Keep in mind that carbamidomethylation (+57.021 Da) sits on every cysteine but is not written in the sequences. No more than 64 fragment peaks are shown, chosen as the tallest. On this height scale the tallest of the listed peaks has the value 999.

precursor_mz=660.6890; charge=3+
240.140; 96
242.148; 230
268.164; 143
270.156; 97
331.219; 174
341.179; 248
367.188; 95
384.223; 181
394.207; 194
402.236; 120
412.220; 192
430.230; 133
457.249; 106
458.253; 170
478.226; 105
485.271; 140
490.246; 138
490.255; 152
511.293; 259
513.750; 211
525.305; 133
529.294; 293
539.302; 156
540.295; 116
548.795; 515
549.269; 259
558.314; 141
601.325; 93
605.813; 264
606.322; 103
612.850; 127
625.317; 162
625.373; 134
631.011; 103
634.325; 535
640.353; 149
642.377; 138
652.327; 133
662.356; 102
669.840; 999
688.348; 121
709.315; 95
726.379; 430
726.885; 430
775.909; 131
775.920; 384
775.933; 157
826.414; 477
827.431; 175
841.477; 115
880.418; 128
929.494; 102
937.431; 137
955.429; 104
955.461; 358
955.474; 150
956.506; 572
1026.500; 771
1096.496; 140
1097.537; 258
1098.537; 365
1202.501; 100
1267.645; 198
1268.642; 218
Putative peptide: no reliable match
Precursor neutral mass: 1979.045 Da

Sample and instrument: organism=Candidatus Lokiarchaeum ossiferum. Sample conditions: material: formaldehyde-crosslinked cell lysate; treatment: IgG beads (control); extract: immunoprecipitation, on-bead digest. Peptides were generated by digestion with trypsin. The instrument in this experiment was timsTOF HT.